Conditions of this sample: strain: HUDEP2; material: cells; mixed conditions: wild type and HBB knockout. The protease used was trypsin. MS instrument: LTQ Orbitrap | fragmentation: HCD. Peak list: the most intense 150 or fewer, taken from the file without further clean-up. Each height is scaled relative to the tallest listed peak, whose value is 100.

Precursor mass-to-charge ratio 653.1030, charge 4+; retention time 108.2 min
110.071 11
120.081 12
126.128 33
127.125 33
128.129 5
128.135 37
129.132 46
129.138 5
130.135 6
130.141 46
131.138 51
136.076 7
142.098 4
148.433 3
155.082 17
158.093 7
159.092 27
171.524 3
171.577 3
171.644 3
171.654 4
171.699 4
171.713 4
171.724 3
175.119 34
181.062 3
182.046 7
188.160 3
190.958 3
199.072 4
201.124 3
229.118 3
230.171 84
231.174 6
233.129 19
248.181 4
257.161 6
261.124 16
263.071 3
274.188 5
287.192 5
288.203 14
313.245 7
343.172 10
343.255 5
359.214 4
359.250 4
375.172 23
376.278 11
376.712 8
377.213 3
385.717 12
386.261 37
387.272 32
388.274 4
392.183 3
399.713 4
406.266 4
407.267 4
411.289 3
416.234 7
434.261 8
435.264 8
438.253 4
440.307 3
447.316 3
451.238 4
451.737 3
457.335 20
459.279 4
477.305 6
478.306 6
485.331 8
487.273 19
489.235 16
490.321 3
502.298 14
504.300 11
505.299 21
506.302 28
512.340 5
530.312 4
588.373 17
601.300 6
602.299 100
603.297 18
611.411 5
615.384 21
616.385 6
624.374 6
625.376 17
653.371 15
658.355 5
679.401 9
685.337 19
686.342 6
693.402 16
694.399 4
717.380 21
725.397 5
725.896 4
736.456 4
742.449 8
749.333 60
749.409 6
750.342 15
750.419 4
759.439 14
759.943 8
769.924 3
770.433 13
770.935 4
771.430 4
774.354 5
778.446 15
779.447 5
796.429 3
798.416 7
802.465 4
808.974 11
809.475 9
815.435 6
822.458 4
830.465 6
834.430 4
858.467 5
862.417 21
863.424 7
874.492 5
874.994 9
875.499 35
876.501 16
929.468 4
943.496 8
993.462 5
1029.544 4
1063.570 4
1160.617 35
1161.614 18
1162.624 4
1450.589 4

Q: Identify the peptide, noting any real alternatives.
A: [TMT6plex]-EGADM[Oxidation]LMVK[TMT6plex]PGMPYLDIVR (secure, 99%)

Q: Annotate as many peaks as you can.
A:
175.119,y1
274.188,y2
387.272,y3
502.298,y4
615.384,y5
778.446,y6
875.499,y7
438.253,y7²⁺
1063.570,y9
1160.617,y10
759.439,y11²⁺
808.974,y12²⁺
874.492,y13²⁺
359.214,b1
416.234,b2
487.273,b3
602.299,b4
749.333,b5
862.417,b6
993.462,b7
725.397,b9²⁺
158.093,y1-NH3
257.161,y2-NH3
858.467,y7-NH3
685.337,b5-CH4SO
798.416,b6-CH4SO
459.279,a3
392.183,internal YLD
489.235,internal PYLD
512.340,internal K[TMT6plex]PG
588.373,internal MVK[TMT6plex]
611.411,internal VK[TMT6plex]PG
136.076,immonium Y
230.171,cleaved tag
126.128,reporter ion
127.125,reporter ion
128.129,reporter ion
128.135,reporter ion
129.132,reporter ion
129.138,reporter ion
130.135,reporter ion
130.141,reporter ion
131.138,reporter ion
231.174,cleaved tag+i
388.274,y3+i
603.297,b4+i
616.385,y5+i
686.342,b5-CH4SO+i
725.896,b9²⁺+i
750.342,b5+i
759.943,y11²⁺+i
779.447,y6+i
809.475,y12²⁺+i
863.424,b6+i
874.994,y13²⁺+i
876.501,y7+i
1161.614,y10+i
1162.624,y10+2i